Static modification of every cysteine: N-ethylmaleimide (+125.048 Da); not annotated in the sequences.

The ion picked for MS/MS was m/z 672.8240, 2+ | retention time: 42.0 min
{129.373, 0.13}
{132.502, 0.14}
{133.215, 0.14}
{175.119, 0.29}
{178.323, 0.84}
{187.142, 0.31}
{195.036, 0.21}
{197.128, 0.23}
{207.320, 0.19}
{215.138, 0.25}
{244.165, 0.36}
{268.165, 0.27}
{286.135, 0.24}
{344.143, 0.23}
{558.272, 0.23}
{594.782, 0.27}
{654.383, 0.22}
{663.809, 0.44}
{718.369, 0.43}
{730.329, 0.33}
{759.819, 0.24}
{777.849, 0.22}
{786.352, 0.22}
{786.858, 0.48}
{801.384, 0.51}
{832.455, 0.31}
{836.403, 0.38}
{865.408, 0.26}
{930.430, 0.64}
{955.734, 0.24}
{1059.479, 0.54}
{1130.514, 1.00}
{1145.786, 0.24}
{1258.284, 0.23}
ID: LTAEEQSTFYR, 99%
PTMs: none
Monoisotopic mass: 1343.6357 Da
Matched intensity: 40%
Cleavages seen: 5 of 10
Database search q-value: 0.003
Organism: Rhodotorula toruloides
Precursor neutral mass: 1343.633 Da
Fragment annotation:
{129.373, 0.13} unknown
{132.502, 0.14} unknown
{133.215, 0.14} unknown
{175.119, 0.29} y1
{178.323, 0.84} unknown
{187.142, 0.31} a2
{195.036, 0.21} unknown
{197.128, 0.23} b2-H2O
{207.320, 0.19} unknown
{215.138, 0.25} b2
{244.165, 0.36} unknown
{268.165, 0.27} b3-H2O
{286.135, 0.24} unknown
{344.143, 0.23} unknown
{558.272, 0.23} unknown
{594.782, 0.27} unknown
{654.383, 0.22} unknown
{663.809, 0.44} parent-H2O^2
{718.369, 0.43} unknown
{730.329, 0.33} unknown
{759.819, 0.24} unknown
{777.849, 0.22} unknown
{786.352, 0.22} unknown
{786.858, 0.48} unknown
{801.384, 0.51} y6
{832.455, 0.31} unknown
{836.403, 0.38} unknown
{865.408, 0.26} unknown
{930.430, 0.64} y7
{955.734, 0.24} unknown
{1059.479, 0.54} y8
{1130.514, 1.00} y9
{1145.786, 0.24} unknown
{1258.284, 0.23} unknown

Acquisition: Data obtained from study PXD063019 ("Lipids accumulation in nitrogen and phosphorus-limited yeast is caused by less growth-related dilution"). The study's record names Yarrowia lipolytica and Rhodotorula toruloides. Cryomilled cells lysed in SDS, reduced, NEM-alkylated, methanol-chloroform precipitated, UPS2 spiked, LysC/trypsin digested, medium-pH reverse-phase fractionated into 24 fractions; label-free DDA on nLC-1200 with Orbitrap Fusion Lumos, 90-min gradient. The protease here was trypsin. Peptides were fragmented with HCD.